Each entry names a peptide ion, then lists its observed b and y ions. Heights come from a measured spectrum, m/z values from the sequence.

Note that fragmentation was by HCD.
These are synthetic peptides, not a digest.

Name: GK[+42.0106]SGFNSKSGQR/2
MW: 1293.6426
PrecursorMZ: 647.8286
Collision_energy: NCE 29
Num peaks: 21
175.119 10 y1+
228.134 52 b2+
315.166 22 b3+
360.199 11 y3+
372.188 3 b4+
388.704 2 y7++
447.231 29 y4+
462.238 3 y8++
490.749 17 y9++
519.256 3 b5+
534.265 68 y10++
575.326 11 y5+
619.318 9 y11++
633.299 3 b6+
662.358 23 y6+
776.401 34 y7+
923.469 14 y8+
935.458 2 b9+
980.491 43 y9+
1067.523 100 y10+
1120.538 3 b11+

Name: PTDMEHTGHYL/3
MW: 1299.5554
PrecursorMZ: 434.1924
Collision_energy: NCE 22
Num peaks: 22
132.102 9 y1+
199.108 7 b2+
295.165 25 y2+
314.135 4 b3+
356.142 17 b6++
364.180 10 y6++
406.666 4 b7++
428.701 2 y7++
432.224 2 y3+
445.175 4 b4+
489.246 7 y4+
494.221 10 y8++
503.706 96 b9++
551.735 36 y9++
574.218 10 b5+
585.238 22 b10++
590.293 19 y5+
602.259 100 y10++
727.352 5 y6+
812.324 1 b7+
856.395 3 y7+
869.346 3 b8+

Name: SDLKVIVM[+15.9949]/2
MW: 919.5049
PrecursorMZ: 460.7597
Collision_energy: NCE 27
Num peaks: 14
166.053 100 y1+
203.066 22 b2+
265.122 37 y2+
316.150 4 b3+
359.730 2 y6++
378.206 4 y3+
444.245 6 b4+
477.274 4 y4+
543.314 27 b5+
605.369 24 y5+
656.398 40 b6+
718.453 37 y6+
755.466 32 b7+
833.480 6 y7+

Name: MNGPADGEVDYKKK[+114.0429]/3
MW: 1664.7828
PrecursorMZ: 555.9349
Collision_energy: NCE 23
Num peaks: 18
246.091 17 b2+
261.156 4 y1+
303.112 4 b3+
340.708 9 y4++
389.251 2 y2+
398.222 1 y5++
447.756 4 y6++
517.346 1 y3+
540.788 11 y8++
598.301 13 y9++
633.820 8 y10++
680.409 3 y4+
682.346 45 y11++
710.857 100 y12++
767.878 44 y13++
795.436 3 y5+
894.504 2 y6+
1080.568 1 y8+

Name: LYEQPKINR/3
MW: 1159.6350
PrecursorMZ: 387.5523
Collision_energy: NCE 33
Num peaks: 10
175.119 41 y1+
289.162 9 y2+
314.200 18 y5++
402.246 16 y3+
442.751 5 y7++
524.283 7 y8++
530.341 15 y4+
627.394 100 y5+
755.452 15 y6+
884.495 5 y7+

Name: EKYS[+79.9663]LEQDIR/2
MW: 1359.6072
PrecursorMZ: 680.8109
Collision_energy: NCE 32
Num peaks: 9
175.119 22 y1+
258.145 11 b2+
288.203 100 y2+
421.208 13 b3+
531.289 11 y4+
660.331 30 y5+
773.415 16 y6+
940.414 8 y7+
1073.419 6 b8+

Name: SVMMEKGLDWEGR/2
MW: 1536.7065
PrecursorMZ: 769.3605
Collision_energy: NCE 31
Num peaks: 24
175.119 21 y1+
187.108 34 b2+
232.140 22 y2+
318.148 47 b3+
361.183 5 y3+
449.189 11 b4+
480.749 15 y8++
545.270 10 y9++
547.262 46 y4+
578.231 7 b5+
610.790 20 y10++
662.289 22 y5+
676.310 66 y11++
725.844 6 y12++
763.348 3 b7+
775.373 10 y6+
832.395 100 y7+
876.432 5 b8+
960.490 72 y8+
991.459 11 b9+
1089.532 58 y9+
1220.573 34 y10+
1306.581 6 b11+
1351.613 26 y11+

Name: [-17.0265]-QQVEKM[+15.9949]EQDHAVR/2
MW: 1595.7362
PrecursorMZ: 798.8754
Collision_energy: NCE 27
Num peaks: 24
175.119 27 y1+
240.098 14 b2+
274.187 13 y2+
339.166 32 b3+
345.224 16 y3+
468.209 16 b4+
482.283 100 y4+
565.275 48 y9++
596.304 6 b5+
597.310 21 y5+
629.796 31 y10++
679.330 18 y11++
725.369 21 y6+
743.339 6 b6+
854.411 35 y7+
872.382 9 b7+
1000.440 4 b8+
1001.447 42 y8+
1115.467 43 b9+
1129.542 17 y9+
1252.526 8 b10+
1258.584 5 y10+
1323.563 5 b11+
1422.632 16 b12+